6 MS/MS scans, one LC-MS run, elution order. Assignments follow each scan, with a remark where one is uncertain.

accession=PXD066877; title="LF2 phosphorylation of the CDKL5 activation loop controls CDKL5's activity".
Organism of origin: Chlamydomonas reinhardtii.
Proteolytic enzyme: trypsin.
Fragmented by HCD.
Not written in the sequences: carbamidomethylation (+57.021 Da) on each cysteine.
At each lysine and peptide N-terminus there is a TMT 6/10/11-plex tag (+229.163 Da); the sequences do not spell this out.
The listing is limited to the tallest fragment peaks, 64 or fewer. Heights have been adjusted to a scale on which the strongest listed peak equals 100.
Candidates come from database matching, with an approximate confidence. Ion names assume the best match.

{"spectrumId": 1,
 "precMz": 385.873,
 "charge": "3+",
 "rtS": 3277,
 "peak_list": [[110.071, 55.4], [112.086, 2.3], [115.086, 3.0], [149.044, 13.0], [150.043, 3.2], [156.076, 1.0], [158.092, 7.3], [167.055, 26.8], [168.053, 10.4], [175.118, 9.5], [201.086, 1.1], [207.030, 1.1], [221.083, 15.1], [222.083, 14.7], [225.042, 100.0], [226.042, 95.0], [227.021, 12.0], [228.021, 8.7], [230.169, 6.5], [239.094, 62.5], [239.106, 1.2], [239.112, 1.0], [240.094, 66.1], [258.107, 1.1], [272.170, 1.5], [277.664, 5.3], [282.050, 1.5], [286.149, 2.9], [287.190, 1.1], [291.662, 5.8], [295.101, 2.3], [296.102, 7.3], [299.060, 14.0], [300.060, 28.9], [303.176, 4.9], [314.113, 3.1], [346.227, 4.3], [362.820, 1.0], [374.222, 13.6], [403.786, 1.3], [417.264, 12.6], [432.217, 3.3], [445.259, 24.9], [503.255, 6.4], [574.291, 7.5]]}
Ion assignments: 110.07 is Imm-H, 445.26 is b3, 374.22 is b2, 417.26 is a3, 175.12 is y1, 574.29 is y6, 158.09 is y1-17, 230.17 is cleaved tag, 503.26 is y5, 291.66 is b4(2+), 303.18 is y3, 346.23 is a2, 432.22 is y4, 286.15 is y3-17, 112.09 is Imm-R-17, 287.19 is b1, 258.11 is internal-AEG
Proposed peptide: GSAHAAEGAR - 95%
Monoisotopic mass: 1154.5995 Da
Protein: Uncharacterized protein (CHLRE_12g483800v5, A0A2K3D1M4)
Measured neutral mass: 1154.597 Da

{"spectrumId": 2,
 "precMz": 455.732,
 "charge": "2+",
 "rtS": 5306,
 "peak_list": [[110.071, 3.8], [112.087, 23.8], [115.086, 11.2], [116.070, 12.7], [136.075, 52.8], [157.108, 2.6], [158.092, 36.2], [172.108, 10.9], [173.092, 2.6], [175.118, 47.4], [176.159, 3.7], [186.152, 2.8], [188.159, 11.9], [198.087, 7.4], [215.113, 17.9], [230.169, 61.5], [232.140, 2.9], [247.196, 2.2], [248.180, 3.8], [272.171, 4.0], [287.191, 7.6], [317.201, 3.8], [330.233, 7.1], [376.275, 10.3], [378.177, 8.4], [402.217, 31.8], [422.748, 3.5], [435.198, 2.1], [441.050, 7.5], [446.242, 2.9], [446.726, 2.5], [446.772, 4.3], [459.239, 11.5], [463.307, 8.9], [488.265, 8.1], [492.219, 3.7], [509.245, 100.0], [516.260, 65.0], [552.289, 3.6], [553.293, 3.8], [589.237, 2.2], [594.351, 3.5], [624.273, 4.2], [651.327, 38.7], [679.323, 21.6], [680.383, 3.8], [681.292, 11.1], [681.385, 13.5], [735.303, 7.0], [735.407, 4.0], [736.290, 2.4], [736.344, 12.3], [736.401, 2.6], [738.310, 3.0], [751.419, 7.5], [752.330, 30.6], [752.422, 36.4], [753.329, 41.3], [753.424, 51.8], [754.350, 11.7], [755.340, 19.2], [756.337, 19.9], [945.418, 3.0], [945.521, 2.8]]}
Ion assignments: 509.25 is y5, 516.26 is b4, 230.17 is cleaved tag, 136.08 is Imm-Y, 175.12 is y1, 651.33 is a5, 158.09 is y1-17, 402.22 is b2, 112.09 is Imm-R-17, 679.32 is b5, 215.11 is y2-17, 736.34 is b6, 459.24 is b3, 378.18 is y3-17, 488.27 is a4, 287.19 is b1, 624.27 is y6, 492.22 is y5-17, 232.14 is y2, 157.11 is y1-18, 446.73 is prec-18(2+), 435.20 is y4-17
Proposed peptide: GDGGYGR - 90%
Monoisotopic mass: 909.4507 Da
Protein: RNA helicase (CHLRE_03g158750v5, A0A2K3DW82)
Measured neutral mass: 909.449 Da

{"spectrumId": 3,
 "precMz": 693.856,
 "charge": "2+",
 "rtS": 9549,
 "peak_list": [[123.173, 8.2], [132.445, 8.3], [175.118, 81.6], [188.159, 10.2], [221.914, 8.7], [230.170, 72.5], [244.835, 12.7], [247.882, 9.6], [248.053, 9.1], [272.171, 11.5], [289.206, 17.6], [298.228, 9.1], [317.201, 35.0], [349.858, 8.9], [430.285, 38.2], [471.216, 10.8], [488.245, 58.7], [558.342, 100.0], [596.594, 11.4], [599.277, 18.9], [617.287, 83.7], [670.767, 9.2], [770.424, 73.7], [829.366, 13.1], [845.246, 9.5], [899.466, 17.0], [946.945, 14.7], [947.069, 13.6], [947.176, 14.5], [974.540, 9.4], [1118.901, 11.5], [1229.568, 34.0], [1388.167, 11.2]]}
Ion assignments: 558.34 is b3, 617.29 is y5, 175.12 is y1, 770.42 is b5, 230.17 is cleaved tag, 488.25 is y4, 430.29 is b2, 317.20 is b1, 599.28 is y5-18, 289.21 is a1, 899.47 is b6, 829.37 is y7, 471.22 is y4-17
Proposed peptide: SLQPDEPTDR - 90%
Monoisotopic mass: 1385.6990 Da
Protein: Uncharacterized protein (CHLRE_12g524550v5, A0A2K3D4A5)
Measured neutral mass: 1385.697 Da

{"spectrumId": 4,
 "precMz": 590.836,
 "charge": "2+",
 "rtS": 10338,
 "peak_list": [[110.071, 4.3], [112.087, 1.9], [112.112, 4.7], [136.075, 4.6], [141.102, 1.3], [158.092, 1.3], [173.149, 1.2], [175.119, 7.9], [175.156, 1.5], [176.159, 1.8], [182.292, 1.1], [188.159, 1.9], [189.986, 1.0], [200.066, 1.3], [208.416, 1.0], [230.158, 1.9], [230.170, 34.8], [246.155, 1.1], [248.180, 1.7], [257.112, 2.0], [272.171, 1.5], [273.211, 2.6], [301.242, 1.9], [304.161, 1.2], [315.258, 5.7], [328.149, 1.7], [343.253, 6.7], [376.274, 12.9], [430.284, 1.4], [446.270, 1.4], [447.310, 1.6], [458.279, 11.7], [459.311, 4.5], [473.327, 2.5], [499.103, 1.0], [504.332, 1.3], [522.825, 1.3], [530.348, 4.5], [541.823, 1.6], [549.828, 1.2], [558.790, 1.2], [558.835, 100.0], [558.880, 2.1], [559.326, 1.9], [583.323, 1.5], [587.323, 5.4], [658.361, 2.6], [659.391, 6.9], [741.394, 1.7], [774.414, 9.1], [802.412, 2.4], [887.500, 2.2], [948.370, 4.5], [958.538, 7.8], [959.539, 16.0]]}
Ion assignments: none made
Proposed peptide: unknown
Measured neutral mass: 1179.657 Da

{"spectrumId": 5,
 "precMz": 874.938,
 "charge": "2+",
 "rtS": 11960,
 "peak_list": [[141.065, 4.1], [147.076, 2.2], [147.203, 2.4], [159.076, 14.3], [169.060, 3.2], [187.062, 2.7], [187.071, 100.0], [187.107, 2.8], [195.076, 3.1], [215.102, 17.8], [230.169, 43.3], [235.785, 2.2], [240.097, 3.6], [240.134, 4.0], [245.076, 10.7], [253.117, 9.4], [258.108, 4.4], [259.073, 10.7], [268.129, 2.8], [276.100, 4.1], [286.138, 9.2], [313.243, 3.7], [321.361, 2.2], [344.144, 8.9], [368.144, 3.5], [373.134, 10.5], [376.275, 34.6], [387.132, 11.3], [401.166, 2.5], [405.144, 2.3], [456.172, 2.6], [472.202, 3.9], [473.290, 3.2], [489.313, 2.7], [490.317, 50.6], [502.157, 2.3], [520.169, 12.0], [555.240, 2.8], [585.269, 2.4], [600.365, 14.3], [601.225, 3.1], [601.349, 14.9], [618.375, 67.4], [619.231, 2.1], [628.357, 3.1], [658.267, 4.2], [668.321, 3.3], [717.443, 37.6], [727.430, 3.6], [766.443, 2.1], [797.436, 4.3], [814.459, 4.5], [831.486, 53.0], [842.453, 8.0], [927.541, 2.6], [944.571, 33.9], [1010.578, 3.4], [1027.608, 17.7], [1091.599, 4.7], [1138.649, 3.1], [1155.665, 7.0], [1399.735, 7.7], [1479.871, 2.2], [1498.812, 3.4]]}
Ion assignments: none made
Proposed peptide: no peptide assigned
Measured neutral mass: 1747.861 Da

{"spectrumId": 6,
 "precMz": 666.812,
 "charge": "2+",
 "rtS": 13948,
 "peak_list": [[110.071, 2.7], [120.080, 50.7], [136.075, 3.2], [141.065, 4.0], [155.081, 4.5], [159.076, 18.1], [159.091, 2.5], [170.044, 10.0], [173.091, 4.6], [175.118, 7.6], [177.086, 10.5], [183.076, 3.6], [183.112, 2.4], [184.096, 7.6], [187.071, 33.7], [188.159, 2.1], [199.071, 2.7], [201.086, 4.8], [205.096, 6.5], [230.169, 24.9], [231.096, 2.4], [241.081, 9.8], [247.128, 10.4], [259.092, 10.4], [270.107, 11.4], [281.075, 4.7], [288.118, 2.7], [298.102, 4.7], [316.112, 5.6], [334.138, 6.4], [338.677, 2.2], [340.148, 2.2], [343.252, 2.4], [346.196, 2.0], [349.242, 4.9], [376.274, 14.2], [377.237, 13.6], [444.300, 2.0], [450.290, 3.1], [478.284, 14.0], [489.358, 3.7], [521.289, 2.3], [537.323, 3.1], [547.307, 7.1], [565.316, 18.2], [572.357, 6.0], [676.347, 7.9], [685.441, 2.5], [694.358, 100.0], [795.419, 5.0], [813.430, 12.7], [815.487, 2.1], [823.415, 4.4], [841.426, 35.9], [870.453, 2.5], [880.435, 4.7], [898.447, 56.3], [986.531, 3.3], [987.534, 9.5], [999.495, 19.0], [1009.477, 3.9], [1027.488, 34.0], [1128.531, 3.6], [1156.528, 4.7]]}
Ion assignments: 694.36 is b4, 898.45 is b6, 120.08 is Imm-F, 841.43 is b5, 1027.49 is b7, 187.07 is internal-GE, 230.17 is cleaved tag, 999.50 is a7, 565.32 is b3, 159.08 is y2-18, 478.28 is b2, 377.24 is b1, 813.43 is a5, 177.09 is y2, 259.09 is internal-EE, 241.08 is internal-EE-18, 676.35 is b4-18, 547.31 is b3-18, 205.10 is internal-FG, 334.14 is internal-EFG, 316.11 is internal-GEE, 349.24 is a1, 201.09 is internal-EA, 1156.53 is b8, 298.10 is internal-GEE-18, 880.44 is b6-18, 173.09 is internal-EA-28, 823.42 is b5-18, 1009.48 is b7-18, 183.08 is internal-EA-18, 1128.53 is a8, 537.32 is a3, 450.29 is a2, 288.12 is y3-18, 870.45 is a6, 231.10 is internal-EE-28
Proposed peptide: FTSEFGEEAS - 98%
Monoisotopic mass: 1331.6084 Da
Protein: Uncharacterized protein (CHLRE_02g079300v5, A8IAJ1)
Measured neutral mass: 1331.609 Da